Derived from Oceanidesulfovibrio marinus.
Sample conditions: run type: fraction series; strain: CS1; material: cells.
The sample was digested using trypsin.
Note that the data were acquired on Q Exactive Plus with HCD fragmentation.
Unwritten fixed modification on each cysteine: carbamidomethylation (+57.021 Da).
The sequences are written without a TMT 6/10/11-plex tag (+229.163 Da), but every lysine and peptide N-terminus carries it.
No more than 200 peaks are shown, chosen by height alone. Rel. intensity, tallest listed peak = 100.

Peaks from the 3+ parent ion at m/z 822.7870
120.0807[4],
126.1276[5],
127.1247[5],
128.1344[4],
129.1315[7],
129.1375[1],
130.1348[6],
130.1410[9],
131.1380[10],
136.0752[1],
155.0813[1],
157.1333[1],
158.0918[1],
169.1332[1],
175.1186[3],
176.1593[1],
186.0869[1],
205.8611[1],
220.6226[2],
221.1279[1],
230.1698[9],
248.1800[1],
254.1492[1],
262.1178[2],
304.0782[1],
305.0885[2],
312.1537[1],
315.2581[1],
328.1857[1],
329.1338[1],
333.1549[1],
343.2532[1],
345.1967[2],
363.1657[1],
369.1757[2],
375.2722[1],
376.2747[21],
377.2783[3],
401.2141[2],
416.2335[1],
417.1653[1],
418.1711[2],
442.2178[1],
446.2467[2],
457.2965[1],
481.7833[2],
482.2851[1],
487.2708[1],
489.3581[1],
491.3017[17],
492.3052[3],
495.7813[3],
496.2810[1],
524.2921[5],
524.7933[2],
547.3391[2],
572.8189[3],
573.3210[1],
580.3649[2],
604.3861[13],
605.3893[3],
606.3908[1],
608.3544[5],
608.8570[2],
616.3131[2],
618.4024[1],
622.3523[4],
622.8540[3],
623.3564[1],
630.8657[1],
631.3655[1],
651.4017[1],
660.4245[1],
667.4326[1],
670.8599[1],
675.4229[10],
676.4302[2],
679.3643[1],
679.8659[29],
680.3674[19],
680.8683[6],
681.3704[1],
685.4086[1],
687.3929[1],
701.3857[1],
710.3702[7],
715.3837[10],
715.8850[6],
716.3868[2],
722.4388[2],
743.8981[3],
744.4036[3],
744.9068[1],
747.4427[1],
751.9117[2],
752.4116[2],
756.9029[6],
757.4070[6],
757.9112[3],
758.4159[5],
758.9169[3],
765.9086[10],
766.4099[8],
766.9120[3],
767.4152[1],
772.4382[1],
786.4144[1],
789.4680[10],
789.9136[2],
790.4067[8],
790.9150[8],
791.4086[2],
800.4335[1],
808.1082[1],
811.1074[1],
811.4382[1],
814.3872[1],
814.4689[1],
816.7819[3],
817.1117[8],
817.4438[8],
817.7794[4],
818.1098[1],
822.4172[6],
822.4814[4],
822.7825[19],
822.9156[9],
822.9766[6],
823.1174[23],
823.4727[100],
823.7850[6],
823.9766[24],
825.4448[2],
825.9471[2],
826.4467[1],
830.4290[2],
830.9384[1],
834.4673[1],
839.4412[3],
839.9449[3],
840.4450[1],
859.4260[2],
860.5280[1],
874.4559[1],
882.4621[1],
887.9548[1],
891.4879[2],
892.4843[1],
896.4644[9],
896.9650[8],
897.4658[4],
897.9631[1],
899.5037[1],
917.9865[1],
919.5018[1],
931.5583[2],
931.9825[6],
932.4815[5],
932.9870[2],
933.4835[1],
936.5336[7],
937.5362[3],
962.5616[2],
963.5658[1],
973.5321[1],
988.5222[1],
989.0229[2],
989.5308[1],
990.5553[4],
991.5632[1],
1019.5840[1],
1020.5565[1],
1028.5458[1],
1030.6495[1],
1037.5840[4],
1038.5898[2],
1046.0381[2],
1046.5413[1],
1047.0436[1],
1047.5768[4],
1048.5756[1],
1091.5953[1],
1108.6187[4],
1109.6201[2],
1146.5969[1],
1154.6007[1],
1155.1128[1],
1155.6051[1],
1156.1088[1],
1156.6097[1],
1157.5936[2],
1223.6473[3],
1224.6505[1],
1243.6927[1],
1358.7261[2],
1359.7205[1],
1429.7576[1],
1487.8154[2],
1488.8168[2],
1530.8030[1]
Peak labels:
imm F	120.0807
reporter	126.1276
reporter	127.1247
reporter	128.1344
reporter	129.1315
reporter	129.1375
reporter	130.1348
reporter	130.1410
reporter	131.1380
int GP	155.0813
int NA-CO	158.0918
int NA	186.0869
cleaved tag	230.1698
int VGP	254.1492
int FN	262.1178
int PVD	312.1537
int FNA	333.1549
int TFN	363.1657
int GPVD	369.1757
y1	376.2747
y1 isotope	377.2783
b6²⁺	446.2467
b7-NH3²⁺	487.2708
y2	491.3017
y2 isotope	492.3052
b7²⁺	495.7813
b7²⁺ isotope	496.2810
b8²⁺	524.2921
b8²⁺ isotope	524.7933
b9²⁺	572.8189
b9²⁺ isotope	573.3210
y3	604.3861
y3 isotope	605.3893
y3 2nd isotope	606.3908
b10²⁺	622.3523
b10²⁺ isotope	622.8540
b10²⁺ 2nd isotope	623.3564
b11-H2O²⁺	670.8599
y4	675.4229
y4 isotope	676.4302
b11²⁺	679.8659
b11²⁺ isotope	680.3674
b11²⁺ 2nd isotope	680.8683
b11²⁺ 3rd isotope	681.3704
b4	687.3929
y11-H2O²⁺	701.3857
b12²⁺	715.3837
b12²⁺ isotope	715.8850
b12²⁺ 2nd isotope	716.3868
b13-H2O²⁺	756.9029
b13-H2O²⁺ isotope	757.4070
b13-H2O²⁺ 2nd isotope	757.9112
b13-H2O²⁺ 3rd isotope	758.4159
b13²⁺	765.9086
b13²⁺ isotope	766.4099
b13²⁺ 2nd isotope	766.9120
b13²⁺ 3rd isotope	767.4152
y5-NH3	772.4382
y5	789.4680
precursor-H2O³⁺	816.7819
precursor-NH3³⁺	817.1117
precursor-NH3³⁺ isotope	817.4438
precursor-NH3³⁺ 2nd isotope	817.7794
precursor-NH3³⁺ 3rd isotope	818.1098
precursor³⁺	822.7825
precursor³⁺ isotope	823.1174
b14-H2O²⁺	830.4290
b5	834.4673
b14²⁺	839.4412
b14²⁺ isotope	839.9449
b14²⁺ 2nd isotope	840.4450
b6-NH3	874.4559
b15-NH3²⁺	887.9548
b6	891.4879
b6 isotope	892.4843
b15²⁺	896.4644
b15²⁺ isotope	896.9650
b15²⁺ 2nd isotope	897.4658
b15²⁺ 3rd isotope	897.9631
y6-NH3	919.5018
b16²⁺	931.9825
b16²⁺ isotope	932.4815
b16²⁺ 2nd isotope	932.9870
b16²⁺ 3rd isotope	933.4835
y6	936.5336
y6 isotope	937.5362
a7	962.5616
a7 isotope	963.5658
b7-NH3	973.5321
b17²⁺	988.5222
b17²⁺ isotope	989.0229
b17²⁺ 2nd isotope	989.5308
b7	990.5553
b7 isotope	991.5632
a8	1019.5840
y7-NH3	1020.5565
y7	1037.5840
y7 isotope	1038.5898
b18²⁺	1046.0381
b18²⁺ isotope	1046.5413
b18²⁺ 2nd isotope	1047.0436
b8	1047.5768
b8 isotope	1048.5756
y8-NH3	1091.5953
y8	1108.6187
y8 isotope	1109.6201
y9	1223.6473
y9 isotope	1224.6505
b10	1243.6927
b11	1358.7261
b11 isotope	1359.7205
b12	1429.7576
b13	1530.8030
Possible identities:
1. REATFGVGPVDATFNAIDK (firm, 99%)
Modifications: only the fixed ones
Elemental formula: C105[13C]8H178N26[15N]2O33
Theoretical neutral mass: 2465.3320 Da
Mass error: +2.9 ppm
Explained intensity: 62%
Backbone bonds with an ion: 15 of 18
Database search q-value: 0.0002
Residues the ladder does not order: R1-T4
Probably co-isolated: DAAEVALEEIK/2 at m/z 823.48, with b2 416.2335, y2 489.3581, b4 616.3131, y3 618.4024, y4 747.4427, b6 786.4144, y5 860.5280, b7 899.5037, y6 931.5583, b8 1028.5458, b9 1157.5936